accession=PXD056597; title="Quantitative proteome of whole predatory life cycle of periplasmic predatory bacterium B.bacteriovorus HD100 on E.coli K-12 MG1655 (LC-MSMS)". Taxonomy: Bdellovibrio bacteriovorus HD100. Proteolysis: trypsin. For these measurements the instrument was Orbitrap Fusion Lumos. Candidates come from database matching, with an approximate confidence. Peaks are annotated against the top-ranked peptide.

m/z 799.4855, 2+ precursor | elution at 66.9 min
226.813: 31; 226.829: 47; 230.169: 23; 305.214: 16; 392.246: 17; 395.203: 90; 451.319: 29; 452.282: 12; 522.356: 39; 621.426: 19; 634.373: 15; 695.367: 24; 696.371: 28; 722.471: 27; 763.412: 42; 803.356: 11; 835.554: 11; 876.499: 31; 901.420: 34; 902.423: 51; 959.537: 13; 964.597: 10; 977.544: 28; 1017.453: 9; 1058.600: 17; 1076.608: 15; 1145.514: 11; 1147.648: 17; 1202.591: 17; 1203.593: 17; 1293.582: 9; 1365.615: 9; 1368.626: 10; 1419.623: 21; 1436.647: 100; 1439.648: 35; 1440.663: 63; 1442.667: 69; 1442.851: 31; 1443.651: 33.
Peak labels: b4 at 763.412, y2 at 522.356, b5 at 876.499, y1 at 451.319, b6 at 977.544, y4 at 722.471, y3 at 621.426, b7-H2O at 1058.600, b8 at 1147.648, b1 at 392.246, tag ion at 305.214, b7 at 1076.608, b3 at 634.373, b6-H2O at 959.537, y5 at 835.554, y6 at 964.597
Leading candidate: [+304.2071]-SLEEITVAK[+304.2071] (high)
Modified residues: a TMTpro tag on the N-terminus and a TMTpro tag on K9
Chemical formula: C59[13C]14H126N12[15N]4O22
Precursor error: -1.2 ppm
Backbone bonds with an ion: 7 of 8
Source protein: Uncharacterized protein (Bd2351, Q6MKN7)
Location: 32-40
Taxon: Bdellovibrio bacteriovorus
Observed mass: 1596.956 Da